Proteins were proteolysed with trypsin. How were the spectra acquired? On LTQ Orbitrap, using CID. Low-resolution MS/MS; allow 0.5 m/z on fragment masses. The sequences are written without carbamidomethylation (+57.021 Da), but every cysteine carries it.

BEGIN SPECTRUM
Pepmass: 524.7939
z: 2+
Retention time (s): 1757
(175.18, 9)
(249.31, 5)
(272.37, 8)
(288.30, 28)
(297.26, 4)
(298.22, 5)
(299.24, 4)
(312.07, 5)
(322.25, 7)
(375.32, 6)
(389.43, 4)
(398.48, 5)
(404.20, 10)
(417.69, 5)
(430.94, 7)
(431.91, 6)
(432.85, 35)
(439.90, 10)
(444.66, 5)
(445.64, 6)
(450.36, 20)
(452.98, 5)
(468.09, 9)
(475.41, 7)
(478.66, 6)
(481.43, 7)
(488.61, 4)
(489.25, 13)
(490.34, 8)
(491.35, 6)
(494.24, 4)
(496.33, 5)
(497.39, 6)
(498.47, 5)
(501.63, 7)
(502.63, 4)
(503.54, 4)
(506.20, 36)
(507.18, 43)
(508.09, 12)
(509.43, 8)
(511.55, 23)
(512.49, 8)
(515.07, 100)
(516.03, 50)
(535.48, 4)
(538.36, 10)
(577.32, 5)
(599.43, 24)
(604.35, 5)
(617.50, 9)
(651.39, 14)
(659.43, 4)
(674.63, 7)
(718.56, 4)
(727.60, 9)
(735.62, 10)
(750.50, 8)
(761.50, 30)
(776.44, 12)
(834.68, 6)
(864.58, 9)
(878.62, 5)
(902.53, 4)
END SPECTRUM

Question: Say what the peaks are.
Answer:
375.32  y3
398.48  b4
439.90  y7²⁺
511.55  b5
512.49  b5 iso1
538.36  y4
651.39  y5
674.63  b6
750.50  y6
878.62  y7
902.53  b8

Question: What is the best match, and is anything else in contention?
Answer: VAQVLYNNK
ID confidence: almost certain

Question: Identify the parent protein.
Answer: ATP-binding cassette sub-family A member 2 (Abca2, P41234), residues 1727 to 1735.

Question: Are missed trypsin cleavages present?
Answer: There are none.

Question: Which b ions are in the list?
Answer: b4, b5, b6 and b8.

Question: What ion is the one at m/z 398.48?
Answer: The peak at m/z 398.48 is the ion b4, which here means the first 4 residues (VAQV), charge 1+.